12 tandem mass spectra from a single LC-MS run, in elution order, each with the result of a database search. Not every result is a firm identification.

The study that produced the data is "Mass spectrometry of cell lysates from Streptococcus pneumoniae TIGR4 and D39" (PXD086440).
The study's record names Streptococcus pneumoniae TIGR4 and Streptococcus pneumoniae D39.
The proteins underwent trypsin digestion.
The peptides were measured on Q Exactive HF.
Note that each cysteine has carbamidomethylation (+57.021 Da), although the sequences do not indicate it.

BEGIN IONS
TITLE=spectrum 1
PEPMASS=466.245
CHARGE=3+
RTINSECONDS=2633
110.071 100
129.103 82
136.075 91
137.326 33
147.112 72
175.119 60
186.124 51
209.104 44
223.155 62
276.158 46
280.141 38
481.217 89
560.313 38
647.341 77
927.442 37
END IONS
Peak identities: 110.071 immonium H; 481.217 b5; 129.103 y1-H2O; 647.341 y6; 147.112 y1; 276.158 y2; 209.104 b2; 560.313 y5; 280.141 b3
Peptide call: AHASNVGISANVEK 99%
PTMs: none
Theoretical neutral mass: 1395.7106 Da
Backbone bonds with an ion: 7 of 13
Protein's organism: Streptococcus pneumoniae
Neutral mass: 1395.713 Da
Residues whose order the peaks leave open: A1-H2, S4-N5, V6-I8, A10-V12

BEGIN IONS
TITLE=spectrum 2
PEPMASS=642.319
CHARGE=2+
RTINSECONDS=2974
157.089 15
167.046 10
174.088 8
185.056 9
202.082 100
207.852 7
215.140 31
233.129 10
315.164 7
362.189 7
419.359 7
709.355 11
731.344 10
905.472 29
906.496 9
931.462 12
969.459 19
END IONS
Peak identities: 202.082 b2; 905.472 y9-CH4SO; 969.459 y9; 709.355 y7; 185.056 b2-NH3; 174.088 a2; 315.164 b3
Peptide call: SNIPYTM[Oxidation]VGGTK 90%
PTMs: oxidation on M7
Theoretical neutral mass: 1282.6227 Da
Backbone bonds with an ion: 3 of 11
Protein's organism: Streptococcus pneumoniae
Neutral mass: 1282.623 Da
Residues whose order the peaks leave open: S1-N2, P4-Y5, T6-K12

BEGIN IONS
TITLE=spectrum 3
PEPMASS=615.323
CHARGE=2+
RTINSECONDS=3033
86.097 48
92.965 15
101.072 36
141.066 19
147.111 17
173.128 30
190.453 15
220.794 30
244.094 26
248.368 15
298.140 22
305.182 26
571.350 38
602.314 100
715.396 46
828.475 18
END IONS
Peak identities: 602.314 y6; 86.097 immonium L/I; 715.396 y7; 101.072 immonium Q; 305.182 y3; 244.094 int QD; 298.140 int PAE; 141.066 b2-H2O; 828.475 y8; 147.111 y1
Peptide call: GTQDILPAESAK 90%
PTMs: none
Theoretical neutral mass: 1228.6299 Da
Backbone bonds with an ion: 5 of 11
Protein's organism: Streptococcus pneumoniae
Neutral mass: 1228.631 Da
Residues whose order the peaks leave open: G1-D4, P7-E9, S10-A11

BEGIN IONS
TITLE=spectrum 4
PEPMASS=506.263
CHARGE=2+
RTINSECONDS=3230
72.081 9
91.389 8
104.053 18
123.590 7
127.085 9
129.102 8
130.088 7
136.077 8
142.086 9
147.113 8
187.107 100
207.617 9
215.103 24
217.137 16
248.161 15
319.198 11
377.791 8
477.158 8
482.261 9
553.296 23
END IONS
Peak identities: 187.107 a2; 215.103 b2; 553.296 y5; 104.053 immonium M; 248.161 y2; 319.198 y3; 72.081 immonium V; 482.261 y4; 136.077 immonium Y; 147.113 y1; 129.102 y1-H2O; 130.088 y1-NH3
Peptide call: DVMIAYATK 99%
PTMs: none
Theoretical neutral mass: 1010.5107 Da
Backbone bonds with an ion: 6 of 8
Protein's organism: Streptococcus pneumoniae
Neutral mass: 1010.511 Da
Residues whose order the peaks leave open: D1-V2, M3-I4

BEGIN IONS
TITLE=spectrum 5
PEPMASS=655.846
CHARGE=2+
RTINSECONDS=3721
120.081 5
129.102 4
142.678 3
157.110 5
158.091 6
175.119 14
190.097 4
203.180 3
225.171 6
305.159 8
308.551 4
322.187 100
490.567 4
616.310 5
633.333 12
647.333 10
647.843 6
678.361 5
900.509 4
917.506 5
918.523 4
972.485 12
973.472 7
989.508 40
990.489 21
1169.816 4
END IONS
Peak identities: 322.187 y2; 989.508 b8; 175.119 y1; 633.333 b5; 972.485 b8-NH3; 647.333 precursor-NH3++; 305.159 y2-NH3; 158.091 y1-NH3; 157.110 y1-H2O; 616.310 b5-NH3; 120.081 immonium F; 678.361 y5
Peptide call: RLAYEIQDFR 90%
PTMs: none
Theoretical neutral mass: 1309.6779 Da
Backbone bonds with an ion: 3 of 9
Protein's organism: Streptococcus pneumoniae
Neutral mass: 1309.677 Da
Residues whose order the peaks leave open: R1-E5, I6-D8

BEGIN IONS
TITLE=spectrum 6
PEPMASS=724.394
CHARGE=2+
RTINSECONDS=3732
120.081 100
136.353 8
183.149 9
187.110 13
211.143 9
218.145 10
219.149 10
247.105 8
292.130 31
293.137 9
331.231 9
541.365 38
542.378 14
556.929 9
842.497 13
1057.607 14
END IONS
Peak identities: 120.081 immonium F; 541.365 y5; 292.130 b3; 1057.607 y11; 842.497 y8; 183.149 int PI-CO; 331.231 y3; 211.143 int PI
Peptide call: SGFVSGAATEPILAK 90%
PTMs: none
Theoretical neutral mass: 1446.7718 Da
Backbone bonds with an ion: 5 of 14
Protein's organism: Streptococcus pneumoniae
Neutral mass: 1446.773 Da
Residues whose order the peaks leave open: S1-F3, S5-A7, A8-E10, P11-I12, L13-K15

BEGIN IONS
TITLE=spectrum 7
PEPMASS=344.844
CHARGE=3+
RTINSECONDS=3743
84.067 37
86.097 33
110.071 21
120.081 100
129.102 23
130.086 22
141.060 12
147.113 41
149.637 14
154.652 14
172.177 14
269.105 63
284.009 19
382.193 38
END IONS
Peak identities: 120.081 immonium F; 269.105 b2; 147.113 y1; 382.193 b3; 86.097 immonium L/I; 129.102 y1-H2O; 130.086 y1-NH3; 110.071 immonium H
Peptide call: MHIFDELK 90%
PTMs: none
Theoretical neutral mass: 1031.5110 Da
Backbone bonds with an ion: 3 of 7
Protein's organism: Streptococcus pneumoniae
Neutral mass: 1031.510 Da
Residues whose order the peaks leave open: M1-H2, F4-L7

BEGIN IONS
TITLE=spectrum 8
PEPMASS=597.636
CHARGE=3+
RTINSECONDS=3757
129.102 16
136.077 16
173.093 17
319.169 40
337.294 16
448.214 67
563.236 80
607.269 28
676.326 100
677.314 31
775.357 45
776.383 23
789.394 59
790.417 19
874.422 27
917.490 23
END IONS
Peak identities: 676.326 y6; 563.236 y5; 448.214 y4; 789.394 y7; 775.357 b7; 319.169 y3; 607.269 b5; 874.422 b8; 173.093 a2; 136.077 immonium Y
Peptide call: AEYKDPAVQIIDESGR 90%
PTMs: none
Theoretical neutral mass: 1789.8846 Da
Backbone bonds with an ion: 8 of 15
Protein's organism: Streptococcus pneumoniae
Neutral mass: 1789.886 Da
Residues whose order the peaks leave open: A1-D5, P6-A7, S14-R16

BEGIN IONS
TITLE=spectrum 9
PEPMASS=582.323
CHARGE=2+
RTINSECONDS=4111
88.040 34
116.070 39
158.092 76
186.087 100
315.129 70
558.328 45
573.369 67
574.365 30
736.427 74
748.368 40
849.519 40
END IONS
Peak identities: 186.087 b2; 158.092 a2; 736.427 y6; 315.129 b3; 573.369 y5; 849.519 y7
Peptide call: NAELYLTALR 45%; NAEIYLTALR 45%
The I/L forms fit the peaks equally well.
Neutral mass: 1162.631 Da

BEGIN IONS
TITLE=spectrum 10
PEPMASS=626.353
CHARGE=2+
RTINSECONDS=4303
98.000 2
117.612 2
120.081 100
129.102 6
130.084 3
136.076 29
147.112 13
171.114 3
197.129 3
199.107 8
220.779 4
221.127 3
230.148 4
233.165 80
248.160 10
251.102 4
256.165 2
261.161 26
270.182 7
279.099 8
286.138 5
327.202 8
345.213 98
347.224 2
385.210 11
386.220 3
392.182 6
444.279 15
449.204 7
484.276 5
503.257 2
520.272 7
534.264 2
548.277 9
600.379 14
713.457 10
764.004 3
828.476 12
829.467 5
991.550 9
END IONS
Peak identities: 120.081 immonium F; 345.213 y3; 233.165 a2; 136.076 immonium Y; 261.161 b2; 444.279 y4; 600.379 y6; 147.112 y1; 828.476 y8; 385.210 int DLGV; 713.457 y7; 248.160 y2; 991.550 y9; 327.202 y3-H2O; 199.107 int PT; 279.099 int YD; 270.182 int LGV; 449.204 int YDLG; 392.182 int LYD; 129.102 y1-H2O; 286.138 int DLG; 230.148 y2-H2O; 251.102 int YD-CO; 171.114 int LG; 130.084 y1-NH3; 197.129 int VP; 256.165 int GVV
Peptide call: FLYDLGVVPTK 99%
PTMs: none
Theoretical neutral mass: 1250.6911 Da
Backbone bonds with an ion: 8 of 10
Protein's organism: Streptococcus pneumoniae
Neutral mass: 1250.691 Da
Residues whose order the peaks leave open: F1-L2, G6-V7

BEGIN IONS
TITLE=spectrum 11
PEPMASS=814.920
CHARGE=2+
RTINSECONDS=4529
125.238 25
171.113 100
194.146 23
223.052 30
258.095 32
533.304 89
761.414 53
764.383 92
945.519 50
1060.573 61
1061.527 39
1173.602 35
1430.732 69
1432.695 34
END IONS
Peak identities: 171.113 a2; 764.383 y14++; 533.304 y5; 1430.732 y13; 1060.573 y10; 761.414 y7; 945.519 y9
Peptide call: TPPCIDAIIDSGITR 90%
PTMs: only the fixed ones
Theoretical neutral mass: 1627.8240 Da
Backbone bonds with an ion: 6 of 14
Protein's organism: Streptococcus pneumoniae
Neutral mass: 1627.825 Da
Residues whose order the peaks leave open: P3-I5, A7-I8, I9-D10, S11-R15

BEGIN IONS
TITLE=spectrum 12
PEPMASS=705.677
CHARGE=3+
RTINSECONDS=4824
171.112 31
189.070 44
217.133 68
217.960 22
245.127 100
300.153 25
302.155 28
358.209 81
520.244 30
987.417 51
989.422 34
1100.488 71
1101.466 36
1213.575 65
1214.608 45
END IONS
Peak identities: 1100.488 y10; 1213.575 y11; 987.417 y9; 189.070 b2; 520.244 y5; 302.155 b3
Peptide call: MGLENPFIIIDTNHDNSGK 45%; MGLENPFILIDTNHDNSGK 45%
The I/L forms fit the peaks equally well.
Neutral mass: 2114.009 Da